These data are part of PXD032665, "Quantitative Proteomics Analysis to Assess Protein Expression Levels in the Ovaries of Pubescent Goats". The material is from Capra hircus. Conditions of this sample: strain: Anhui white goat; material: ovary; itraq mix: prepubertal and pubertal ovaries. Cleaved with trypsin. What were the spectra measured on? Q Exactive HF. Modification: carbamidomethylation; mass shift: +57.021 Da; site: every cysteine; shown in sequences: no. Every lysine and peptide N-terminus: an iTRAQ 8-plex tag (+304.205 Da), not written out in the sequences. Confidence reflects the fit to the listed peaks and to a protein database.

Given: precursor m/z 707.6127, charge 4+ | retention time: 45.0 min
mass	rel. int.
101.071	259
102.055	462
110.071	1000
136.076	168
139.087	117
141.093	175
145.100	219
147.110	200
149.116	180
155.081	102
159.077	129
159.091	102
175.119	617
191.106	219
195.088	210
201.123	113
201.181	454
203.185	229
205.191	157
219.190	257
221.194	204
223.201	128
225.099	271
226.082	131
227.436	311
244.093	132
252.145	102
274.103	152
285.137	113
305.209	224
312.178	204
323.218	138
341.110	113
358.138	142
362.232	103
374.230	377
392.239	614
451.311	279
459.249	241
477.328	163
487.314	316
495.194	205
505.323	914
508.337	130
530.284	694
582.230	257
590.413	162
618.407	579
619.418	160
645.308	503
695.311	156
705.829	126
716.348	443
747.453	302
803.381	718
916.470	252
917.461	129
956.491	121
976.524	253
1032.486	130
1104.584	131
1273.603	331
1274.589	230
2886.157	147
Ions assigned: 175.119 = y1, 312.178 = y2, 459.249 = y3, 530.284 = y4, 645.308 = y5, 716.348 = y6, 803.381 = y7, 916.470 = y8, 1273.603 = y12, 705.829 = y13^2, 392.239 = b1, 505.323 = b2, 618.407 = b3, 747.453 = b4, 976.524 = b6, 1104.584 = b7, 956.491 = b15^2, 917.461 = y17-H2O^2, 1032.486 = y19-NH3^2, 487.314 = b2-H2O, 477.328 = a2, 590.413 = a3, 159.077 = internal SA, 195.088 = internal HG, 201.123 = internal LS, 225.099 = internal SH, 226.082 = internal EN-H2O, 244.093 = internal EN, 274.103 = internal SAD, 285.137 = internal FH, 358.138 = internal NDQ, 101.071 = Imm-Q, 102.055 = Imm-E, 110.071 = Imm-H
ID: SLLENDQLLSHGGQDLSADAFHR
Confidence: 0.99
Could also be: -
PTMs: only the fixed ones
Chemical formula: C114[13C]7H191N36[15N]O41
Calculated mass: 2826.4203 Da
Bonds covered: 16 of 22
Neutral mass: 2826.422 Da
Order taken from the database: N5-D6, L8-S10, G12-D15